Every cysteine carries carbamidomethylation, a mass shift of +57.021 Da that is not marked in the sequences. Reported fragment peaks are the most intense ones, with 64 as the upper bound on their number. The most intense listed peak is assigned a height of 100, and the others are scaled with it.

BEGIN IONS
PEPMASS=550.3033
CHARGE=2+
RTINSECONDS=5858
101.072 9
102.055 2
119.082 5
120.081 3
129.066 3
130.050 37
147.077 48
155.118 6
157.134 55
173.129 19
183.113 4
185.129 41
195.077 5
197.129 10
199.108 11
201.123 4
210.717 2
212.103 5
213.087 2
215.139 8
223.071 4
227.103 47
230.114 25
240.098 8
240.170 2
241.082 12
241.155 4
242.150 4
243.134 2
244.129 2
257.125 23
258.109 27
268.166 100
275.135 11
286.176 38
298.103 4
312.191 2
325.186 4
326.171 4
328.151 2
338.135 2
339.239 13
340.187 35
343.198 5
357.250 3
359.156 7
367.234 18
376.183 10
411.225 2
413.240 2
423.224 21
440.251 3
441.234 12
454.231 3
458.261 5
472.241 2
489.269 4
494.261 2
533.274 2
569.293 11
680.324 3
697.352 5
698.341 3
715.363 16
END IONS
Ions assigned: 147.08 = y1 | 275.14 = y2 | 376.18 = y3 | 489.27 = y4 | 715.36 = y6 | 185.13 = b2 | 286.18 = b3 | 129.07 = y1-H2O | 130.05 = y1-NH3 | 257.13 = y2-H2O | 258.11 = y2-NH3 | 359.16 = y3-NH3 | 472.24 = y4-NH3 | 697.35 = y6-H2O | 698.34 = y6-NH3 | 268.17 = b3-H2O | 367.23 = b4-H2O | 157.13 = a2 | 173.13 = int(TV-CO) | 183.11 = int(TV-H2O) | 197.13 = int(VP) | 199.11 = int(PE-CO) | 201.12 = int(TV) | 212.10 = int(TQ-H2O) | 215.14 = int(LT) | 227.10 = int(PE) | 230.11 = int(TQ) | 243.13 = int(EL) | 325.19 = int(LTQ-H2O) | 326.17 = int(VPE) | 340.19 = int(PEL) | 343.20 = int(LTQ) | 441.23 = int(PELT) | 569.29 = int(PELTQ) | 101.07 = imm(Q) | 102.06 = imm(E)
Peptide: ALTVPELTQQ
Reliability: 99%
PTMs: none
Formula: C48H82N12O17
Calculated mass: 1098.5921 Da
Precursor error: -0.0 ppm
Bond coverage: 7 of 9
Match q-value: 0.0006
Residues the ladder does not order: A1-L2, P5-E6

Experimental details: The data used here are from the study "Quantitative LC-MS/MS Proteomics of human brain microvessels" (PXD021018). Sample species: Homo sapiens. Sample conditions: material: brain microvessels; extract: tryptic peptides (FASP). Proteolysis was carried out with trypsin. The measurements used Q Exactive HF as the mass spectrometer and HCD for fragmentation.